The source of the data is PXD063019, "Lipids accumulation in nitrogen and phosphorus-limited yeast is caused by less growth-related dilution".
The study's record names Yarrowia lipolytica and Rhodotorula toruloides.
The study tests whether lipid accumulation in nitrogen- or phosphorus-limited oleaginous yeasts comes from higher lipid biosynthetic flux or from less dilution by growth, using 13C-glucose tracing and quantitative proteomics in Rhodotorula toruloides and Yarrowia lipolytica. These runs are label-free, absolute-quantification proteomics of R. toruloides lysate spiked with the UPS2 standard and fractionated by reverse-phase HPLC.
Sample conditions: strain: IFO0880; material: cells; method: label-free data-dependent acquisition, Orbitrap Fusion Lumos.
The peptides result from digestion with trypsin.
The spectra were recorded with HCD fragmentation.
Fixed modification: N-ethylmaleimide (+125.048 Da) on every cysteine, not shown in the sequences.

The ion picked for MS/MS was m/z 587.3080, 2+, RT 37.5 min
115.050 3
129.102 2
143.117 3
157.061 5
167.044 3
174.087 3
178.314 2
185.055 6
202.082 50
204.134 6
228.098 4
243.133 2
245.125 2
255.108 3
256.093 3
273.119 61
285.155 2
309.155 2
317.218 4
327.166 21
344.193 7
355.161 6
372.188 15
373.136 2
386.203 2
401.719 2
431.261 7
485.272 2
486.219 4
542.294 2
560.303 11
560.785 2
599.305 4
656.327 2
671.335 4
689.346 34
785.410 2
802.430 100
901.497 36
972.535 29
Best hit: SNAVIEENLGK
Probability: 0.99
Formula: C49H84N14O19
Calculated mass: 1172.6037 Da
Mass error: -1.9 ppm
Backbone bonds with an ion: 8 of 10
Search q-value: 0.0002
Neutral mass: 1172.601 Da
Stretches of unproven order: S1-N2, G10-K11
Matched peaks:
115.050 3 unassigned
129.102 2 y1-H2O
143.117 3 unassigned
157.061 5 unassigned
167.044 3 unassigned
174.087 3 a2
178.314 2 unassigned
185.055 6 b2-NH3
202.082 50 b2
204.134 6 y2
228.098 4 unassigned
243.133 2 int. IE
245.125 2 a3
255.108 3 b3-H2O
256.093 3 b3-NH3
273.119 61 b3
285.155 2 int. NAV
309.155 2 unassigned
317.218 4 y3
327.166 21 unassigned
344.193 7 a4
355.161 6 b4-NH3
372.188 15 b4
373.136 2 int. EEN
386.203 2 unassigned
401.719 2 y7++
431.261 7 y4
485.272 2 b5
486.219 4 int. IEEN
542.294 2 y5-H2O
560.303 11 y5
560.785 2 unassigned
599.305 4 unassigned
656.327 2 unassigned
671.335 4 y6-H2O
689.346 34 y6
785.410 2 y7-NH3
802.430 100 y7
901.497 36 y8
972.535 29 y9